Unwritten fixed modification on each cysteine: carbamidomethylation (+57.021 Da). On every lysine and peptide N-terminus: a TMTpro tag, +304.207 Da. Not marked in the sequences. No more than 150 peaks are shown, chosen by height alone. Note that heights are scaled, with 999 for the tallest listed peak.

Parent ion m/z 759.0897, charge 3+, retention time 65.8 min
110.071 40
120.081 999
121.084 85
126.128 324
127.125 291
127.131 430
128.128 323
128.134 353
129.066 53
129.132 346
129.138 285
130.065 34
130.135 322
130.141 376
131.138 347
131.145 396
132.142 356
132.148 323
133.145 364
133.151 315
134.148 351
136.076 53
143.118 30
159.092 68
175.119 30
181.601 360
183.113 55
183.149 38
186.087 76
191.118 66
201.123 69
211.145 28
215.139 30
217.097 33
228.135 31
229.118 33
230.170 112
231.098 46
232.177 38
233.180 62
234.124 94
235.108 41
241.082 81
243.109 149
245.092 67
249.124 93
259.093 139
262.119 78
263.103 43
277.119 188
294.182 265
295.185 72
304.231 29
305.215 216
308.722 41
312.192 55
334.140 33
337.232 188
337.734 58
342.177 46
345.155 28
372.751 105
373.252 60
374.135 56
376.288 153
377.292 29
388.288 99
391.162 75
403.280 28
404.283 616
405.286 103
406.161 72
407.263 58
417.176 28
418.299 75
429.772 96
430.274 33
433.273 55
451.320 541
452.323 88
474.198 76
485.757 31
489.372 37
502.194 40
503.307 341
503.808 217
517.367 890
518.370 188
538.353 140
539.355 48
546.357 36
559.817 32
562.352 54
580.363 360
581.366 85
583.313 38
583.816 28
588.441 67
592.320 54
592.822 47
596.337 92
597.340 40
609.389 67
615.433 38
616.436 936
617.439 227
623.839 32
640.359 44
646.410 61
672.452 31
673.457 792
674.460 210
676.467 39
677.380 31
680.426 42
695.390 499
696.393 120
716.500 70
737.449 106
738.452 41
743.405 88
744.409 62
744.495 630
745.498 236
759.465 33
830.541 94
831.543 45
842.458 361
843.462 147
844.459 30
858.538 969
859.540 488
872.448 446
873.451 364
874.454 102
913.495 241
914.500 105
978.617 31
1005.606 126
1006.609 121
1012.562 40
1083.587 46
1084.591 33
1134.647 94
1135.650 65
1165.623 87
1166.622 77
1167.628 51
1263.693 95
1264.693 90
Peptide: VLVGANFEEVAFDEK
Match probability: 99%
Calculated mass: 2274.2393 Da
Precursor error: +3.5 ppm
Explained intensity: 76%
Backbone bonds with an ion: 14 of 14
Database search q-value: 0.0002
Marked peaks: 120.08 = imm. F | 858.54 = b_6 | 616.44 = b_3 | 517.37 = b_2 | 673.46 = b_4 | 744.50 = b_5 | 404.28 = b_1 | 451.32 = y_1 | 695.39 = y_3 | 859.54 = b_6 isotope | 127.13 = reporter | 131.15 = reporter | 130.14 = reporter | 133.15 = reporter | 842.46 = y_4 | 580.36 = y_2 | 132.14 = reporter | 128.13 = reporter | 134.15 = reporter | 131.14 = reporter | 129.13 = reporter | 126.13 = reporter | 132.15 = reporter | 128.13 = reporter | 130.14 = reporter | 133.15 = reporter | 127.13 = reporter | 129.14 = reporter | 913.50 = y_5 | 745.50 = b_5 isotope | 617.44 = b_3 isotope | 305.22 = cleaved tag | 674.46 = b_4 isotope | 277.12 = internal FE | 518.37 = b_2 isotope | 376.29 = a_1 | 243.11 = internal GAN | 843.46 = y_4 isotope | 259.09 = internal EE | 1005.61 = b_7 | 1006.61 = b_7 isotope | 696.39 = y_3 isotope | 914.50 = y_5 isotope | 405.29 = b_1 isotope | 1263.69 = b_9 | 234.12 = internal NF-CO | 830.54 = a_6 | 1134.65 = b_8 | 249.12 = internal FE-CO | 1264.69 = b_9 isotope | 452.32 = y_1 isotope | 121.08 = imm. F isotope | 581.37 = y_2 isotope | 241.08 = internal EE-H2O | 262.12 = internal NF | 186.09 = internal AN | 391.16 = internal NFE | 406.16 = internal FEE | 716.50 = a_5 | 201.12 = internal EV-CO | 588.44 = a_3 | 1135.65 = b_8 isotope | 562.35 = y_2-H2O | 129.07 = internal GA | 231.10 = internal EE-CO | 342.18 = internal VGAN | 831.54 = a_6 isotope | 263.10 = internal FD | 235.11 = internal FD-CO | 1012.56 = y_6 | 489.37 = a_2 | 334.14 = internal AFD | 229.12 = internal EV | 228.14 = internal VGA | 677.38 = y_3-H2O | 844.46 = y_4 2nd isotope | 377.29 = a_1 isotope

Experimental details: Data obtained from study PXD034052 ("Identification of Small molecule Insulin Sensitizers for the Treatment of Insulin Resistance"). The sample originates from Mus musculus. Experimental condition: multiplex: pooled TMTpro-16plex channels of mixed experimental conditions. Protein digestion was performed with trypsin. Peptides were fragmented with HCD and the spectra were recorded on Orbitrap Eclipse.